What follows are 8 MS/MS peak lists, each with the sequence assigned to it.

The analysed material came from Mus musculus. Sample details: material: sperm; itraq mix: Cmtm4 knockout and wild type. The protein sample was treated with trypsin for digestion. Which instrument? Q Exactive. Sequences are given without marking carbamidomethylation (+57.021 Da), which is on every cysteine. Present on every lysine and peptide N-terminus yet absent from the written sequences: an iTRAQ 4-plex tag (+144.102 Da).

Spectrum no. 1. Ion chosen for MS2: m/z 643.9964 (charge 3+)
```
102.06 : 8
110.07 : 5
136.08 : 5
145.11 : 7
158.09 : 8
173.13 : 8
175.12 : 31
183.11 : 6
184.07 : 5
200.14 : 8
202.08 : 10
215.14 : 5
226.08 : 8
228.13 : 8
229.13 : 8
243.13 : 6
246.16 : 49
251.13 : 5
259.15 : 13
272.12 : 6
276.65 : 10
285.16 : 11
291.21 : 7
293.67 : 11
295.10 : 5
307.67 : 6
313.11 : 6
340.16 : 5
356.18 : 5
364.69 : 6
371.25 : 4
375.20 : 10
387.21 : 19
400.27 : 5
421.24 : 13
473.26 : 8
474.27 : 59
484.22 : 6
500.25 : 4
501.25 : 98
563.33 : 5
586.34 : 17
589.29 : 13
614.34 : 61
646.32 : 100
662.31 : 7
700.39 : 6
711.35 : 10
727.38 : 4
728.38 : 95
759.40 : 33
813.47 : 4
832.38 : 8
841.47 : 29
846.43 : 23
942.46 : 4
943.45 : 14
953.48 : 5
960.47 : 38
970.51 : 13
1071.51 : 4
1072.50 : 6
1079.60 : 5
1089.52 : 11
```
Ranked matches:
* NQNINLENSLGDVEAR: secure, 99%
Fragment assignments:
* 646.32 = y6
* 501.25 = b3
* 728.38 = b5
* 614.34 = b4
* 474.27 = y4
* 246.16 = y2
* 960.47 = y9
* 759.40 = y7
* 175.12 = y1
* 841.47 = b6
* 846.43 = y8
* 387.21 = b2
* 586.34 = a4
* 943.45 = y9-NH3
* 589.29 = y5
* 970.51 = b7
* 259.15 = b1
* 1089.52 = y10
* 711.35 = b5-NH3
* 202.08 = internal-NS
* 375.20 = y3
* 473.26 = a3
* 158.09 = y1-NH3
* 228.13 = internal-NI
* 229.13 = y2-NH3
* 102.06 = imm. E
* 200.14 = internal-NI-CO
* 145.11 = intact tag
* 700.39 = a5
* 1072.50 = y10-NH3
* 243.13 = internal-LE
* 484.22 = b3-NH3
* 272.12 = internal-GDV
* 184.07 = internal-NS-H2O
* 215.14 = internal-LE-CO
* 953.48 = b7-NH3
* 942.46 = y9-H2O
* 1071.51 = y10-H2O
* 813.47 = a6

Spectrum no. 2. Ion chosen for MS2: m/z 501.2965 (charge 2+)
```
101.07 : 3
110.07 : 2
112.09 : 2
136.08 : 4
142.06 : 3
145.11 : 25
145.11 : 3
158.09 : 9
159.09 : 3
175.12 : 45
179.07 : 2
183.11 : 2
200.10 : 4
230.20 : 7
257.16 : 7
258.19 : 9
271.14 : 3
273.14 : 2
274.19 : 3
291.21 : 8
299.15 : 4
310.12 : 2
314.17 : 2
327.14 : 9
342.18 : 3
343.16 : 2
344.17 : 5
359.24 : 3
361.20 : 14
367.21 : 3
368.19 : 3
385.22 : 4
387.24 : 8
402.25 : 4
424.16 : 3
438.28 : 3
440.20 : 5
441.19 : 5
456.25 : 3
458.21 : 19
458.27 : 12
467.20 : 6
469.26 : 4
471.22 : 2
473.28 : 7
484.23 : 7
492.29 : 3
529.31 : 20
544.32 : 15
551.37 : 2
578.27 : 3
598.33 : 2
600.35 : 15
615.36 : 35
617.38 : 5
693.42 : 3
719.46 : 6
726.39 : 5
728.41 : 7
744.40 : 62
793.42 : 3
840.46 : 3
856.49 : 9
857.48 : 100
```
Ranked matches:
* LEAAAQVR: secure, 99%
Fragment assignments:
* 744.40 = y7
* 175.12 = y1
* 615.36 = y6
* 145.11 = intact tag
* 529.31 = b4
* 544.32 = y5
* 600.35 = b5
* 458.27 = b3
* 158.09 = y1-NH3
* 258.19 = b1
* 387.24 = b2
* 230.20 = a1
* 473.28 = y4
* 257.16 = y2-NH3
* 728.41 = b6
* 726.39 = y7-H2O
* 200.10 = internal-AQ
* 385.22 = y3-NH3
* 402.25 = y3
* 274.19 = y2
* 456.25 = y4-NH3
* 342.18 = internal-AAAQ
* 271.14 = internal-AAQ
* 101.07 = imm. Q
* 359.24 = a2
* 492.29 = precursor-H2O++
* 112.09 = imm. R-NH3
* 343.16 = internal-EAAA
* 598.33 = y6-NH3

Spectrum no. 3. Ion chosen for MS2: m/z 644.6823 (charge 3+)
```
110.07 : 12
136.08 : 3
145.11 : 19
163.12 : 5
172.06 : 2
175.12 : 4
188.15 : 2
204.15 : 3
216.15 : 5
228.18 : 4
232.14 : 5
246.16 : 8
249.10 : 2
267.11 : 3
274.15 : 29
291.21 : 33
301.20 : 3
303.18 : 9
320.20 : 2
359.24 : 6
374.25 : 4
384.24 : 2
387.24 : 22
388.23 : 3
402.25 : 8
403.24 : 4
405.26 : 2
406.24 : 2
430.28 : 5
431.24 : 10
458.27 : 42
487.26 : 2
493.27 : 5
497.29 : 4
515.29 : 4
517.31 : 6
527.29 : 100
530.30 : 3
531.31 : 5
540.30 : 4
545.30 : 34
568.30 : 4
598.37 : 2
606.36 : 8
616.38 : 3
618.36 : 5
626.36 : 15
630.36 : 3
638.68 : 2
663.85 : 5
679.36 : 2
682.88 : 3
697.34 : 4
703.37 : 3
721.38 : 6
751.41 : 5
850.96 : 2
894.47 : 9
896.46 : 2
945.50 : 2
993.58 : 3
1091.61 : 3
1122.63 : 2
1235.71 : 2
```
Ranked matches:
* SAQHELEKDLSDK: secure, 99%
Fragment assignments:
* 291.21 = y1
* 145.11 = intact tag
* 110.07 = imm. H
* 431.24 = b3
* 303.18 = b2
* 606.36 = y4
* 721.38 = y5
* 493.27 = y3
* 618.36 = y8++
* 663.85 = b9++
* 751.41 = y10++
* 232.14 = b1
* 697.34 = b5
* 540.30 = a4
* 568.30 = b4
* 497.29 = y6++
* 403.24 = a3
* 682.88 = y9++
* 703.37 = y5-H2O
* 204.15 = a1
* 388.23 = y2-H2O
* 993.58 = y6
* 406.24 = y2
* 1235.71 = y8
* 850.96 = y12++
* 638.68 = precursor-H2O+++
* 1122.63 = y7

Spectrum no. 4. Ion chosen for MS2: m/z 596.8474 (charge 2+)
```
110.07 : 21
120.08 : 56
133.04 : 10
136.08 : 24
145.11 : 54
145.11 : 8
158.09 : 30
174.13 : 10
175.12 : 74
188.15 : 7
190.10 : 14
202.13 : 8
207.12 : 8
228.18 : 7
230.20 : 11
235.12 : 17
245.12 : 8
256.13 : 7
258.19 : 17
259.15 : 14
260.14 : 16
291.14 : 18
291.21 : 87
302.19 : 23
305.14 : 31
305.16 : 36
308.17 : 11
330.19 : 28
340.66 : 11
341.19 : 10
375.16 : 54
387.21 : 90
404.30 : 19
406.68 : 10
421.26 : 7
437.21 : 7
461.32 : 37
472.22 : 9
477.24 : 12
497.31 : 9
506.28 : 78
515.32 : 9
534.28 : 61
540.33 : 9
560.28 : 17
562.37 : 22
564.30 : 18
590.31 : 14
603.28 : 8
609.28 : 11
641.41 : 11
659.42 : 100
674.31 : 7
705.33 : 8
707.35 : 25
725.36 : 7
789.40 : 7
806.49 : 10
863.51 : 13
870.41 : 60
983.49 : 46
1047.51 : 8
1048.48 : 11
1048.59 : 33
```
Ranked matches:
* GGAGFPTGLK: secure, 99%
Fragment assignments:
* 659.42 = y5
* 387.21 = b4
* 291.21 = y1
* 506.28 = a5
* 534.28 = b5
* 120.08 = imm. F
* 145.11 = intact tag
* 461.32 = y3
* 330.19 = b3
* 302.19 = a3
* 562.37 = y4
* 404.30 = y2
* 259.15 = b2
* 863.51 = y7
* 641.41 = y5-H2O
* 806.49 = y6
* 174.13 = a1
* 202.13 = b1
* 256.13 = internal-PTG
* 789.40 = b8

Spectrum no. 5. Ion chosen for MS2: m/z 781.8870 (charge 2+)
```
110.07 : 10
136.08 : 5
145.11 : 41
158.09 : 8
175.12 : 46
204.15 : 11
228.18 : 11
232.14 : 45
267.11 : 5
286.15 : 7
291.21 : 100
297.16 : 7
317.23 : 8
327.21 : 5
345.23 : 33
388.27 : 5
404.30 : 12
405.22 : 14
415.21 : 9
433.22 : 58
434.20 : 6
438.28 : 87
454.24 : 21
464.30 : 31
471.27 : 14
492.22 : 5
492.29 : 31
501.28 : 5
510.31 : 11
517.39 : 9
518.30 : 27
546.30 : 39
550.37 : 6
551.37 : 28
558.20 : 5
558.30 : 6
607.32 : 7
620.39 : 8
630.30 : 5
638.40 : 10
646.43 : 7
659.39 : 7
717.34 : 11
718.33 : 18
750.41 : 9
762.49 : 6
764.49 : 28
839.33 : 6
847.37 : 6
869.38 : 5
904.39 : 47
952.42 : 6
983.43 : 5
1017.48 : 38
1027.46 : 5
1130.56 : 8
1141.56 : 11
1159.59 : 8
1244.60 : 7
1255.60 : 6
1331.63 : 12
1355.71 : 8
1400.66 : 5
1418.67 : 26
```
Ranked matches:
* SSNLLGECSPAQR: secure, 99%
Fragment assignments:
* 433.22 = b3
* 904.39 = y8
* 175.12 = y1
* 232.14 = b1
* 145.11 = intact tag
* 546.30 = b4
* 1017.48 = y9
* 518.30 = a4
* 454.24 = y4-NH3
* 718.33 = y6
* 405.22 = a3
* 471.27 = y4
* 1331.63 = y12
* 204.15 = a1
* 415.21 = b3-H2O
* 1130.56 = y10
* 158.09 = y1-NH3
* 659.39 = b5
* 286.15 = y2-NH3
* 297.16 = internal-PAQ
* 1244.60 = y11
* 847.37 = y7
* 558.30 = y5

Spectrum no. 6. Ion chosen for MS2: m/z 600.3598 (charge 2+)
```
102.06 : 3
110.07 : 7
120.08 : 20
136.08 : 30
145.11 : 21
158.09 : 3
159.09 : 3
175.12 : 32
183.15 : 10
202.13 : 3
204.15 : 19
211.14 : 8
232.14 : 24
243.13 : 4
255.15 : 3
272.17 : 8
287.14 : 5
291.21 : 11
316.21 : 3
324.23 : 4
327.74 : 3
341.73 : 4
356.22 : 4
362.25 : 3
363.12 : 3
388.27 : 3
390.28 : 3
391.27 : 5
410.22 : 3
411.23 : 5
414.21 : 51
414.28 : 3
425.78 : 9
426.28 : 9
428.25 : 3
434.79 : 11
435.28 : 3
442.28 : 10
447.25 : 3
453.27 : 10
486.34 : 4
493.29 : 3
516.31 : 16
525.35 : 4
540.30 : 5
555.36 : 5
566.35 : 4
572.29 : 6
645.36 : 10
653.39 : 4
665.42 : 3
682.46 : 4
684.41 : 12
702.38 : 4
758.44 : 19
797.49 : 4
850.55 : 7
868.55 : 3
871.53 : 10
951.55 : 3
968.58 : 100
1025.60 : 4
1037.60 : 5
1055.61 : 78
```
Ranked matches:
* SPLLEIVER: secure, 99%
Fragment assignments:
* 968.58 = y8
* 175.12 = y1
* 232.14 = b1
* 145.11 = intact tag
* 758.44 = y6
* 204.15 = a1
* 516.31 = y4
* 684.41 = b5
* 871.53 = y7
* 453.27 = internal-PLLE
* 442.28 = b3
* 645.36 = y5
* 183.15 = internal-PL-CO
* 211.14 = internal-PL
* 555.36 = b4
* 287.14 = y2-NH3
* 797.49 = b6
* 1025.60 = b8
* 566.35 = internal-PLLEI
* 356.22 = internal-LLE
* 243.13 = internal-LE
* 324.23 = internal-PLL
* 158.09 = y1-NH3
* 414.28 = a3
* 951.55 = y8-NH3
* 665.42 = internal-PLLEIV
* 102.06 = imm. E

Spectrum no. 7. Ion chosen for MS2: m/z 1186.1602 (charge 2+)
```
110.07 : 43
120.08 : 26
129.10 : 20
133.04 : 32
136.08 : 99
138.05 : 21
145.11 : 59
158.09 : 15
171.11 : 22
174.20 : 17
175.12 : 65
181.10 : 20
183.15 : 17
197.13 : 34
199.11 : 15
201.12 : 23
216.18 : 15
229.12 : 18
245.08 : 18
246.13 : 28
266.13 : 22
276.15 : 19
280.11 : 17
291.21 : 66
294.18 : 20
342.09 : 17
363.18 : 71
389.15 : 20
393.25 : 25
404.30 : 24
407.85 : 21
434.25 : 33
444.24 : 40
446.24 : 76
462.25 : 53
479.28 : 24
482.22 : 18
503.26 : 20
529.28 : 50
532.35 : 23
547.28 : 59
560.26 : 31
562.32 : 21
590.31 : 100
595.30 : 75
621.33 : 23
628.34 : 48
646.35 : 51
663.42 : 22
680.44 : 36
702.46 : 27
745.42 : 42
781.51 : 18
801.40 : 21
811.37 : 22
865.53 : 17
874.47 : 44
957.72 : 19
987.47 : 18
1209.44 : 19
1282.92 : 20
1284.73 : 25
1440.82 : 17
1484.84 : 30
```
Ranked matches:
* MSVQPTVSLGGFEITPPVVLR: probable, 90%
Fragment assignments:
* 590.31 = b4
* 363.18 = b2
* 175.12 = y1
* 145.11 = intact tag
* 462.25 = b3
* 444.24 = b3-H2O
* 680.44 = y6
* 434.25 = a3
* 1484.84 = y14
* 120.08 = imm. F
* 393.25 = internal-PPVV
* 1284.73 = y12
* 663.42 = y6-NH3
* 294.18 = internal-PPV
* 276.15 = b1
* 158.09 = y1-NH3

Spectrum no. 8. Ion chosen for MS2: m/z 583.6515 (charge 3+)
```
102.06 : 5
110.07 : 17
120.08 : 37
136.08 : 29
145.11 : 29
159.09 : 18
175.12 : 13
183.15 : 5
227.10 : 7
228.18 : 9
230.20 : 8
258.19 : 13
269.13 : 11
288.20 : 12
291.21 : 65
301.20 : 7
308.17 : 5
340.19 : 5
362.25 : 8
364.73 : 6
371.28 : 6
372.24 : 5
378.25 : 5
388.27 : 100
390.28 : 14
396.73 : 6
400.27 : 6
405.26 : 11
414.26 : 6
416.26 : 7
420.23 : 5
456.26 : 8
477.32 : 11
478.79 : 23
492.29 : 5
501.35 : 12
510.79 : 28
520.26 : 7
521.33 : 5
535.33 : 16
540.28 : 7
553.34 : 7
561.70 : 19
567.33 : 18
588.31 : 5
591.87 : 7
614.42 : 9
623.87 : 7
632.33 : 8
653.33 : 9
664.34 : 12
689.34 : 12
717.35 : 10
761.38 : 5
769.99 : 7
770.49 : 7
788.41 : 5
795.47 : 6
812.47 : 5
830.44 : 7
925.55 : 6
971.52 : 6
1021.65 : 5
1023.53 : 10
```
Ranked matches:
* NLMEGVEQNLSVK: probable, 90%
Fragment assignments:
* 291.21 = y1
* 145.11 = intact tag
* 390.28 = y2
* 689.34 = b5
* 477.32 = y3
* 788.41 = b6
* 372.24 = b2
* 102.06 = imm. E